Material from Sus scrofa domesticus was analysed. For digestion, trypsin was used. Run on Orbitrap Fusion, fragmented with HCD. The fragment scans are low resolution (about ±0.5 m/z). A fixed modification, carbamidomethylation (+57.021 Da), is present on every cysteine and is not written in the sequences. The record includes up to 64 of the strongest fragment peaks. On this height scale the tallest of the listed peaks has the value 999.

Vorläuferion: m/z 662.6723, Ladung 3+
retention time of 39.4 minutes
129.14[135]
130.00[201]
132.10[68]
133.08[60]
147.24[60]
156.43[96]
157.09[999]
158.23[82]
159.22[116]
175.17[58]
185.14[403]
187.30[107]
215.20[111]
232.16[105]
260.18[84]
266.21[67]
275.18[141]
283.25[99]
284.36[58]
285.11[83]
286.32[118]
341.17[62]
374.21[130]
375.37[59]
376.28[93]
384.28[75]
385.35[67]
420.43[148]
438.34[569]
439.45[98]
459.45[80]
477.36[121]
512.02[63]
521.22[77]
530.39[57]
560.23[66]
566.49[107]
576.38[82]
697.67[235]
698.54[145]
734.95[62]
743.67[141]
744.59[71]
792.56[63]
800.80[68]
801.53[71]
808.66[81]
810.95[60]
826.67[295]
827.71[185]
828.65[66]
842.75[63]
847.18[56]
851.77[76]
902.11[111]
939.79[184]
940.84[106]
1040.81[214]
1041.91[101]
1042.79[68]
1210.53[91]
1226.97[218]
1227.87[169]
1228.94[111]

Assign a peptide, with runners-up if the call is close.
ALTTNCVWTIEMKPGHK - confident, 99%

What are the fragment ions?
147.24 = y1; 157.09 = a2; 159.22 = Imm-W; 185.14 = b2; 286.32 = b3; 420.43 = y4-H2O; 438.34 = y4; 439.45 = y4 isotope; 512.02 = y9-H2O++; 521.22 = y9++; 566.49 = y5; 697.67 = y6; 743.67 = y12++; 800.80 = y13++; 808.66 = y7-H2O; 826.67 = y7; 827.71 = y7 isotope; 939.79 = y8; 940.84 = y8 isotope; 1040.81 = y9; 1041.91 = y9 isotope; 1226.97 = y10; 1227.87 = y10 isotope